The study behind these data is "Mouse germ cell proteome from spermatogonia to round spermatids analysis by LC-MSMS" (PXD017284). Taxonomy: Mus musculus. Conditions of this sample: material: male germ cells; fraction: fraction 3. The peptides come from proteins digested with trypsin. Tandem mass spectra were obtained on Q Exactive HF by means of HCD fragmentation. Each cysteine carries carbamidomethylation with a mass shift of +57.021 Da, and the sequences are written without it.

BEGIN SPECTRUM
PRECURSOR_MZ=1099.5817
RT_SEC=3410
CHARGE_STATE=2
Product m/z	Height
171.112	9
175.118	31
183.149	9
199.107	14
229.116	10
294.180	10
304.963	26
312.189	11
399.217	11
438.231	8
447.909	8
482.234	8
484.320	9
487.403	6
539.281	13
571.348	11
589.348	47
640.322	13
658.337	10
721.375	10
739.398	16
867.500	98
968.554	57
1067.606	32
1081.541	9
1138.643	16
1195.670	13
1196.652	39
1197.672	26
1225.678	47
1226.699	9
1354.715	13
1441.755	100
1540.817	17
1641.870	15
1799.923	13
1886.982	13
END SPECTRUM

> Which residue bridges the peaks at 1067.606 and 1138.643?
gap=71.037; residue=alanine (A); residue mass=71.037

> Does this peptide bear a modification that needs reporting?
No, nothing to report.

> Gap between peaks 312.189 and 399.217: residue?
The two peaks differ by 87.028; this matches serine (S), residue mass 87.032.

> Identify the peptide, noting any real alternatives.
TPLSGTTVSESAVTPAQSPVLR [0.99]

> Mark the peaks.
y1 at 175.12; y4 at 484.32; y5 at 571.35; y8 at 867.50; y9 at 968.55; y10 at 1067.61; y11 at 1138.64; y12 at 1225.68; y13 at 1354.72; y14 at 1441.76; y14²⁺ at 721.38; y15 at 1540.82; y16 at 1641.87; y18 at 1799.92; y19 at 1886.98; b2 at 199.11; b3 at 312.19; b4 at 399.22; b7 at 658.34; b3-H2O at 294.18; b5-H2O at 438.23; b6-H2O at 539.28; b7-H2O at 640.32; b8-H2O at 739.40; a2 at 171.11

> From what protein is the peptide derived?
Polypyrimidine tract-binding protein 2 (Ptbp2, Q91Z31), residues 161 to 182.

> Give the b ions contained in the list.
b2, b3, b4 and b7.

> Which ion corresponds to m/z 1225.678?
The ion observed at m/z 1225.678 is y12. It represents the last 12 residues (SAVTPAQSPVLR), charge 1+.